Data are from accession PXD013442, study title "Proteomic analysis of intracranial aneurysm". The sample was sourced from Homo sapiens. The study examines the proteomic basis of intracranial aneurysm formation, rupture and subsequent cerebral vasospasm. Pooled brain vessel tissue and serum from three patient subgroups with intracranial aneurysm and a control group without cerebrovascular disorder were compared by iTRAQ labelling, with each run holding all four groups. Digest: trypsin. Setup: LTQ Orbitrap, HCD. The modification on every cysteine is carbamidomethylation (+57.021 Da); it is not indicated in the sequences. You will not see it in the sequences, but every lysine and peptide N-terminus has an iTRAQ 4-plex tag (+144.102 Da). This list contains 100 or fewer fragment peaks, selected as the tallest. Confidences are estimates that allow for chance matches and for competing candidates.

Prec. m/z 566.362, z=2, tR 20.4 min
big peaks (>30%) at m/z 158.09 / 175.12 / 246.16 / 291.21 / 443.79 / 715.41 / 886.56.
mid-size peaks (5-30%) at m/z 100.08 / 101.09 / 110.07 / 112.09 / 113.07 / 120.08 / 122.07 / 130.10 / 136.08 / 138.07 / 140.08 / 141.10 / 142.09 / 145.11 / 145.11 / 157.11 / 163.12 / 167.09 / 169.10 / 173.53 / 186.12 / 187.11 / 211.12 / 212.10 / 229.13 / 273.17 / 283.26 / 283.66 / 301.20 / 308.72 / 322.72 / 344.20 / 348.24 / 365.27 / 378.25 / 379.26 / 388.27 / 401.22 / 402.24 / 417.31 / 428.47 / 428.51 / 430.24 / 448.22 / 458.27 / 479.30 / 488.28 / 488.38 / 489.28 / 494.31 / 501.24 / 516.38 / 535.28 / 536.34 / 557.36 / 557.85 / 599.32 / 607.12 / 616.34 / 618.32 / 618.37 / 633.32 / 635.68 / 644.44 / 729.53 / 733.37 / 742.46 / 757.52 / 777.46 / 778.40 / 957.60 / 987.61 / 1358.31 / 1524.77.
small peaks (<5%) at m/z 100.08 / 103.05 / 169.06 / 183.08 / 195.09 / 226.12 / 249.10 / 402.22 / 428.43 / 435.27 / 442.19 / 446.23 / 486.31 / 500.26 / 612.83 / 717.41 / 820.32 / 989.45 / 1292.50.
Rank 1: KVQLEAR - 0.99
Modifications: only the fixed ones
Calculated mass: 1130.7015 Da
Cleavages seen: 6 of 6
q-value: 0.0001
Organism: Homo sapiens
Observed mass: 1130.709 Da
Peak labels:
- 112.09: imm. R-NH3
- 157.11: y1-H2O+
- 158.09: y1-NH3+
- 175.12: y1+
- 229.13: y2-NH3+
- 246.16: y2+
- 379.26: b4++
- 417.31: b1+
- 435.27: b5-NH3++
- 443.79: b5++
- 479.30: b6++
- 488.28: y4+
- 488.38: a2+
- 516.38: b2+
- 557.36: p-H2O++
- 557.85: p-NH3++
- 599.32: y5-NH3+
- 616.34: y5+
- 644.44: b3+
- 715.41: y6+
- 729.53: a4+
- 757.52: b4+
- 886.56: b5+
- 957.60: b6+